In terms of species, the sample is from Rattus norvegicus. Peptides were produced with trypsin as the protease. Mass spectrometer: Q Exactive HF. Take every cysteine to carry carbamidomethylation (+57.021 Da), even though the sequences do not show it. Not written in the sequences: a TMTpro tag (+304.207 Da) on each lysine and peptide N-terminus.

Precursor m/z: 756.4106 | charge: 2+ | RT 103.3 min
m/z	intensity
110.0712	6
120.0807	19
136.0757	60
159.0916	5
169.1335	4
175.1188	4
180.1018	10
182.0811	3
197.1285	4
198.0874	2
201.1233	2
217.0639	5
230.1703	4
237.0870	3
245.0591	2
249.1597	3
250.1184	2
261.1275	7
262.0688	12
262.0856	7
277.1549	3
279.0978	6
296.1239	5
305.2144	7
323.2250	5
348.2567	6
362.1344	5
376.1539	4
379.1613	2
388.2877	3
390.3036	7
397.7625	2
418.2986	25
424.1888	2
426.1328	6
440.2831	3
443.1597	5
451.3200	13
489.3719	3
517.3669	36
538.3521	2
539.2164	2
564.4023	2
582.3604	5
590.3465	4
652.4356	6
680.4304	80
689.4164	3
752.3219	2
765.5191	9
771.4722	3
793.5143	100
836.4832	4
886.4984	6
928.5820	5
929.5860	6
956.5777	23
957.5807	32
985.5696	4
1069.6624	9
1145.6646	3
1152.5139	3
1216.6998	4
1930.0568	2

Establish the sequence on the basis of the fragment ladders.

With a charge of 2+, the precursor at m/z 756.4106 amounts to 1510.807 Da as a neutral molecule.

y series, C-terminal end first, starting from the mass of water plus a proton (19.018):
y1 182.0811: +163.0633 = Y
y2 296.1239: +114.0428 = N
y3 443.1597: +147.0358 = M(+15.99)
Beyond the last y ion, up to the whole peptide (MH+): 1068.65 = an unread stretch

The b series goes from the N-terminus, and its starting value is a proton (1.007):
b1 418.2986: +417.2913 = L/I with the terminal +304.21
b2 517.3669: +99.0683 = V
b3 680.4304: +163.0635 = Y
b4 793.5143: +113.0839 = L/I
b5 956.5777: +163.0634 = Y
b6 1069.6624: +113.0847 = L/I
b7 1216.6998: +147.0374 = M(+15.99)
What remains between the final b ion and the whole peptide (MH+, less water)? 277.10 = a gap that fits N + Y (order open)

LVYLYLM[Oxidation]NY is the matched peptide, and its calculated mass is 1510.807 Da. These steps cannot tell L from I.

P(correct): 0.99
Interpreted peaks:
imm(Y) 136.0757
y1 182.0811
internal YL-CO 249.1597
internal LM[Oxidation] 261.1275
internal M[Oxidation]N 262.0856
internal YL 277.1549
y2-NH3 279.0978
y2 296.1239
whole tag 305.2144
y3-CH4SO 379.1613
a1 390.3036
b1 418.2986
internal YLM[Oxidation] 424.1888
y3-NH3 426.1328
y3 443.1597
a2 489.3719
b2 517.3669
y4-NH3 539.2164
a3 652.4356
b3 680.4304
a4 765.5191
b4 793.5143
a5 928.5820
b5 956.5777
b6 1069.6624
b7 1216.6998